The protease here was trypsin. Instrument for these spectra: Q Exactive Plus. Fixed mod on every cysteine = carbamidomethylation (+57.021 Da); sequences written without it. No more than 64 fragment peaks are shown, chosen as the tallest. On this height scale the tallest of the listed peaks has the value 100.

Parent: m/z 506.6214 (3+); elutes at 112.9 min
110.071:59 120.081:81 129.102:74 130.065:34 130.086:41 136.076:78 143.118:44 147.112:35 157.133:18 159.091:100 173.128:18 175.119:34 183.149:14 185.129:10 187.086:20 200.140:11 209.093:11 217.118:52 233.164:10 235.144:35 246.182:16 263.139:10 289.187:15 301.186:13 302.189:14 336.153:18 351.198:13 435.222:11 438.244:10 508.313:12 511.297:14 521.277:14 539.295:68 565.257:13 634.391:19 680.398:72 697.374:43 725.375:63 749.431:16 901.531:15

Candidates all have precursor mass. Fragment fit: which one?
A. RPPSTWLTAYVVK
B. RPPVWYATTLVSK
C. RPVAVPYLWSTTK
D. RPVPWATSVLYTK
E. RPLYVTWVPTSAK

A: RPPSTWLTAYVVK. Matched b and y ion counts: 8 for A, 1 for B, 1 for C, 1 for D and 1 for E.

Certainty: 99%
Marked peaks:
y1: 147.11
y2: 246.18
y3^2+: 173.13
y4: 508.31
y6: 680.40
b4: 438.24
b5: 539.30
b6: 725.38
y1-H2O: 129.10
y1-NH3: 130.09
b5-H2O: 521.28
a5: 511.30
a6: 697.37
int YV-CO: 235.14
int YV: 263.14
int TAY: 336.15
int TAYV: 435.22
Y immonium: 136.08
W immonium: 159.09